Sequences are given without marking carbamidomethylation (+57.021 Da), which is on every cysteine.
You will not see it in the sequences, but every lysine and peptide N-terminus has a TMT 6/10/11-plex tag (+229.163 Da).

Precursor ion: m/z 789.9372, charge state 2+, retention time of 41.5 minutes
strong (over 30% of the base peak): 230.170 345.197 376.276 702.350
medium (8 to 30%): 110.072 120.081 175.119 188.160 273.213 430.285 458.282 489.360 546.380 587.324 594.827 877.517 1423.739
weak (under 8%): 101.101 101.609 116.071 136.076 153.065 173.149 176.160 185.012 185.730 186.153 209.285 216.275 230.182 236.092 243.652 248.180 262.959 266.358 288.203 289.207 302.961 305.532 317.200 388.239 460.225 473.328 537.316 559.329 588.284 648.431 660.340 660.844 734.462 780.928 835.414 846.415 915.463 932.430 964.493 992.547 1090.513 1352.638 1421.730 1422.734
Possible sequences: {"DIEDE(me)STGLK": "high"}
Mods: methylation on E5; Elemental formula: C62[13C]8H117N13[15N]2O25; Calculated monoisotopic mass: 1577.8554 Da; Precursor mass error: +2.8 ppm; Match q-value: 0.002; Precursor neutral mass: 1577.860 Da; Order taken from the database: S6-T7
Peak identities: 230.170 whole tag | 317.200 a1 | 345.197 b1 | 376.276 y1 | 430.285 a2 | 458.282 b2 | 489.360 y2 | 546.380 y3 | 559.329 a3 | 587.324 b3 | 702.350 b4 | 734.462 y5 | 780.928 prec-H2O²⁺ | 877.517 y6 | 992.547 y7 | 1090.513 b8

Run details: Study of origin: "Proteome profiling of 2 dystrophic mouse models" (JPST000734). Sample from Mus musculus. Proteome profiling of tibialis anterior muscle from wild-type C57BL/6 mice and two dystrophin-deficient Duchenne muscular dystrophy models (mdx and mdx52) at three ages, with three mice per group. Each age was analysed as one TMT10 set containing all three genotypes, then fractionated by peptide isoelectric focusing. The sample: strain: C57BL/6 background; material: tibialis anterior muscle; health: mixed: healthy and Duchenne muscular dystrophy models; time: 80 weeks of age; multiplexed genotypes: wild type, mdx, mdx52 (3 mice each); fraction: IEF fraction 14. The protein sample was treated with trypsin for digestion. The measurements used Q Exactive as the mass spectrometer and HCD for fragmentation.